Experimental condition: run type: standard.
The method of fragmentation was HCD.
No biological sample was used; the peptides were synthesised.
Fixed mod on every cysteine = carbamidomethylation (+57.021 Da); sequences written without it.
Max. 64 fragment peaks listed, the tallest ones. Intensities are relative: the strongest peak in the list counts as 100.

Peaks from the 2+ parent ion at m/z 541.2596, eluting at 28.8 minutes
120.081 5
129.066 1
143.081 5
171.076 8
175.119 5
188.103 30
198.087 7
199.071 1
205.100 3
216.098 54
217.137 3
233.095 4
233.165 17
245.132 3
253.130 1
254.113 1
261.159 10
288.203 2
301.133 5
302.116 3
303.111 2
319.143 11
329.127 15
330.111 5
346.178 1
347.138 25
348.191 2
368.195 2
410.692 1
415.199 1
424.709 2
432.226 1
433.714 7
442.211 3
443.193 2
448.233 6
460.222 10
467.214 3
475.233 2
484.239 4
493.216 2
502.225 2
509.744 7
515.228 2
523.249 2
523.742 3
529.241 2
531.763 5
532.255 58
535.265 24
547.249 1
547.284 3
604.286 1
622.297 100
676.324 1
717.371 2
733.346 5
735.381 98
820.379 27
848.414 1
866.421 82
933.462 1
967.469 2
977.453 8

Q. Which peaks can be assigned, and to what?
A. y1 (175.12), a2 (188.10), b2-H2O (198.09), b2-NH3 (199.07), internal-TM-CO (205.10), b2 (216.10), internal-ML-CO (217.14), internal-TM (233.10), internal-ML (245.13), y2 (288.20), a3 (319.14), b3-H2O (329.13), b3-NH3 (330.11), internal-TML (346.18), b3 (347.14), y6++ (368.20), y7-H2O++ (424.71), a4 (432.23), y7++ (433.71), b4-H2O (442.21), b4-NH3 (443.19), y3 (448.23), b4 (460.22), y8-H2O++ (475.23), y8++ (484.24), b5-H2O (529.24), p-H2O++ (532.26), y4 (535.27), b5 (547.25), y5-H2O (604.29), y5 (622.30), y6-H2O (717.37), y6 (735.38), y7-H2O (848.41), y7 (866.42), y8 (967.47)

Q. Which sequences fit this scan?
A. NTMLSSCIR
Match probability: 99%

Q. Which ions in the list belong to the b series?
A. b2, b3, b4 and b5.

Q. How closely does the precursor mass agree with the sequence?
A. Calculation gives m/z 541.2601, hence an error of -0.9 ppm.

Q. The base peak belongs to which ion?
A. m/z 622.297 = y5; the last 5 residues (SSCIR), charge 1+.

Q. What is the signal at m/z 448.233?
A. The peak at m/z 448.233 comes from y3, that is, the last 3 residues (CIR), charge 1+.